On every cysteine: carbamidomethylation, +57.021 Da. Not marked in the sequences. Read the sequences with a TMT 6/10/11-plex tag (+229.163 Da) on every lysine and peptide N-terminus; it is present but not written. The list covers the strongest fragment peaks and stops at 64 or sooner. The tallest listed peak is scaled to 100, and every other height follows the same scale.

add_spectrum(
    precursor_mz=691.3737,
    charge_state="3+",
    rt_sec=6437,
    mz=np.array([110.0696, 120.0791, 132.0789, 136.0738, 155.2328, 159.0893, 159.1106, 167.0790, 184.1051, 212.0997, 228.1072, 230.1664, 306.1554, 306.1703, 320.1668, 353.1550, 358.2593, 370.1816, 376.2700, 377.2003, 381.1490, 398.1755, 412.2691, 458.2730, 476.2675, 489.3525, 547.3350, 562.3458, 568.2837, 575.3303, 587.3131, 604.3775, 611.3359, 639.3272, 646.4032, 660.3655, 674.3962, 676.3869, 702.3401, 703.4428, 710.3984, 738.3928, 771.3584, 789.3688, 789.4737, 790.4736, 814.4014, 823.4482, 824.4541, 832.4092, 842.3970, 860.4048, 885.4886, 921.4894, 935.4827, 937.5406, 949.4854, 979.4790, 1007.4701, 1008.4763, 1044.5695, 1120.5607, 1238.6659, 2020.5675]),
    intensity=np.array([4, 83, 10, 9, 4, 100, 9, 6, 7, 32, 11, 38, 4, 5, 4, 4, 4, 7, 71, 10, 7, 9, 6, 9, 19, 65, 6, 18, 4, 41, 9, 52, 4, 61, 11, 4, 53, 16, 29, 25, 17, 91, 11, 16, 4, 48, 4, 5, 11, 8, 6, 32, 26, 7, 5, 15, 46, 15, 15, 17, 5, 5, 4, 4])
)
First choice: M(+15.99)VYVPNWFSVDLK, probability 99%
Modified residues: oxidation on M1
Formula: C93[13C]8H152N18[15N]2O24S
Precursor mass error: -10.9 ppm
Explained intensity: 73%
Bond coverage: 11 of 12
Observed mass: 2071.099 Da
Assigned peaks: y1 376.2700, y2 489.3525, y3 604.3775, y4 703.4428, y5 790.4736, y6 937.5406, b1 377.2003, b2 476.2675, b3 639.3272, b4 738.3928, b6 949.4854, y1-18 358.2593, b2-64 412.2691, b3-64 575.3303, b4-64 674.3962, b6-64 885.4886, a3 611.3359, a4 710.3984, a6 921.4894, int(PN-28) 184.1051, int(PN) 212.0997, int(PNW) 398.1755, Imm-F 120.0791, Imm-Y 136.0738, Imm-W 159.0893, cleaved tag 230.1664

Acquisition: The sample is from Mus musculus. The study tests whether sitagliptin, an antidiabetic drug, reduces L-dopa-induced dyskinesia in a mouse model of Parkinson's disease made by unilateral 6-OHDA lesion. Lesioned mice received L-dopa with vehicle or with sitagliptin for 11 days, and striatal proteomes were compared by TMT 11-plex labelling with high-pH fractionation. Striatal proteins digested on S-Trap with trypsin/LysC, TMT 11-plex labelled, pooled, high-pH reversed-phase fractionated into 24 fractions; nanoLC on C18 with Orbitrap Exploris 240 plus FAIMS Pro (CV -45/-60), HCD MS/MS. The sample: run type: fraction series; material: striatum; mixed conditions: vehicle + L-dopa and sitagliptin + L-dopa; fraction: fraction 07. Enzymatic digestion was performed using trypsin. These are HCD spectra acquired on Orbitrap Exploris 240.